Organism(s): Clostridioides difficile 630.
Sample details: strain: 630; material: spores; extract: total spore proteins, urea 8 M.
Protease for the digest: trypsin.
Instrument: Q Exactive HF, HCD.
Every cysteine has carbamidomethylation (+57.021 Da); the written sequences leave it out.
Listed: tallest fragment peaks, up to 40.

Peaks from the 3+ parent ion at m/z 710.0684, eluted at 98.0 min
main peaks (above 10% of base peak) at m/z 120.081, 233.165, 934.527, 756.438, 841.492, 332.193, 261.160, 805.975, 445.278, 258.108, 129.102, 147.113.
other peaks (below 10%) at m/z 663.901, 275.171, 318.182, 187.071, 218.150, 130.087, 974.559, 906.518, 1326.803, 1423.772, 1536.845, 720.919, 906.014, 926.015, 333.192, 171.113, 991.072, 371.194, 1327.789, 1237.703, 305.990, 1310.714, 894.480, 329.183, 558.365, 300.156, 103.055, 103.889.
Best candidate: FLGEAVANPVRPFTAILGGAK (very strong)
Monoisotopic mass: 2127.1841 Da
Mass error: -0.3 ppm
Backbone bonds with an ion: 15 of 20
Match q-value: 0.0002
From protein: Phosphoglycerate kinase (pgk, Q181T8)
Protein positions: 183-203
Species: Clostridioides difficile
Neutral mass: 2127.183 Da
Order taken from the database: P9-R11, P12-A15
Labelled peaks:
m/z 147.113: y1
m/z 218.150: y2
m/z 275.171: y3
m/z 332.193: y4
m/z 445.278: y5
m/z 558.365: y6
m/z 974.559: y10
m/z 1326.803: y13
m/z 663.901: y13++
m/z 720.919: y14++
m/z 756.438: y15++
m/z 805.975: y16++
m/z 841.492: y17++
m/z 906.014: y18++
m/z 934.527: y19++
m/z 991.072: y20++
m/z 261.160: b2
m/z 318.182: b3
m/z 129.102: y1-H2O
m/z 130.087: y1-NH3
m/z 926.015: y19-NH3++
m/z 233.165: a2
m/z 171.113: int LG
m/z 187.071: int GE
m/z 258.108: int GEA
m/z 300.156: int LGE
m/z 371.194: int LGEA
m/z 120.081: Imm-F
m/z 906.518: y18++ iso1